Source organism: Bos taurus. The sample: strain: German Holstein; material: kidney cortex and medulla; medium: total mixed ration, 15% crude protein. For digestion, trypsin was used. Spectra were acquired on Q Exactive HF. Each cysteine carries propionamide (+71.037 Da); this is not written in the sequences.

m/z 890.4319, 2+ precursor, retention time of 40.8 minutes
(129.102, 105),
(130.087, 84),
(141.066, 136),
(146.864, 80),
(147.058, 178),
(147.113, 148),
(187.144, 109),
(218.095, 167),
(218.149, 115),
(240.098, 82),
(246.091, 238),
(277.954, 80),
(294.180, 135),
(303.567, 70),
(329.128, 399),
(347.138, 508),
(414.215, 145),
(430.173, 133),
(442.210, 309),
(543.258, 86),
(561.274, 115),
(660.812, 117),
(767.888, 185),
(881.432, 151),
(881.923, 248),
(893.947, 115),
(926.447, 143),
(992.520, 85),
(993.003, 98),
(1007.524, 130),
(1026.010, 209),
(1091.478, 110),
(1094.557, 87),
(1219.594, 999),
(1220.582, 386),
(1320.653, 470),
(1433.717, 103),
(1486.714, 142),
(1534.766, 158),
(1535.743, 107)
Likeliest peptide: CATITPDEARVEEFK
Reliability: near certain
Mods: only the fixed ones
Calculated mass: 1778.8509 Da
Mass error: -0.9 ppm
Explained intensity: 69%
Bond coverage: 7 of 14
Protein: Isocitrate dehydrogenase [NADP], mitochondrial (IDH2, Q04467)
Protein positions: 113-127
Taxon: Bos taurus
Residues the ladder does not order: C1-A2, P6-D7, E8-E13
Explained peaks:
| m/z | ion |
|---|---|
| 129.102 | y1-H2O |
| 130.087 | y1-NH3 |
| 147.058 | a1 |
| 147.113 | y1 |
| 218.095 | a2 |
| 246.091 | b2 |
| 294.180 | y2 |
| 329.128 | b3-H2O |
| 347.138 | b3 |
| 442.210 | b4-H2O |
| 543.258 | b5-H2O |
| 561.274 | b5 |
| 660.812 | y11++ |
| 767.888 | y13++ |
| 881.432 | prec-H2O++ |
| 881.923 | prec-NH3++ |
| 1007.524 | y8 |
| 1219.594 | y10 |
| 1320.653 | y11 |
| 1433.717 | y12 |
| 1486.714 | b13 |
| 1534.766 | y13 |